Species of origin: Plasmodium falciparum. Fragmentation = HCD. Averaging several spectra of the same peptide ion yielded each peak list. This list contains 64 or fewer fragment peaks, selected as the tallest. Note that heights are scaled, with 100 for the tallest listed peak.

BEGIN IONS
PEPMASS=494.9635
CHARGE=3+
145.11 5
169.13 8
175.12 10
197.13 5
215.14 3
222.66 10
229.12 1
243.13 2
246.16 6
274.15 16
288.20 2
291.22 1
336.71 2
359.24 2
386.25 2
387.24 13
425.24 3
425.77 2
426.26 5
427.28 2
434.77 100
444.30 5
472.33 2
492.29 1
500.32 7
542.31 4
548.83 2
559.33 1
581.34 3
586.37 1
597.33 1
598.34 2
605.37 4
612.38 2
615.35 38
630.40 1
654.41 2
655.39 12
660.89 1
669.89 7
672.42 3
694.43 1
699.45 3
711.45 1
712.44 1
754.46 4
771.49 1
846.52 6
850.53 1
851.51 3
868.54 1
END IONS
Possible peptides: {"[+144.1021]-EIIDPVLDRIR": "99%"}
Formula: C63[13C]3H115N18[15N]O19 | Theoretical neutral mass: 1481.8688 Da | Share of listed intensity explained: 91%
Peak assignments: 434.77: y7^2; 615.35: b4; 274.15: b1; 387.24: b2; 655.39: y5-NH3; 222.66: y3^2; 175.12: y1; 169.13: internal-PV-CO; 500.32: b3; 246.16: a1; 145.11: tag ion; 426.26: y7-NH3^2; 444.30: y3; 197.13: internal-PV; 542.31: y4-NH3; 605.37: y10^2; 754.46: y6-NH3; 672.42: y5; 425.24: internal-IDPV; 581.34: internal-PVLDR; 851.51: y7-NH3; 288.20: y2; 359.24: a2; 336.71: y5^2; 654.41: y5-H2O; 427.28: y3-NH3; 598.34: b9^2; 425.77: y7-H2O^2; 386.25: y6^2; 548.83: y9^2; 472.33: a3; 868.54: y7; 559.33: y4; 694.43: internal-PVLDRI; 850.53: y7-H2O; 771.49: y6; 229.12: internal-ID; 492.29: y8^2; 597.33: b4-H2O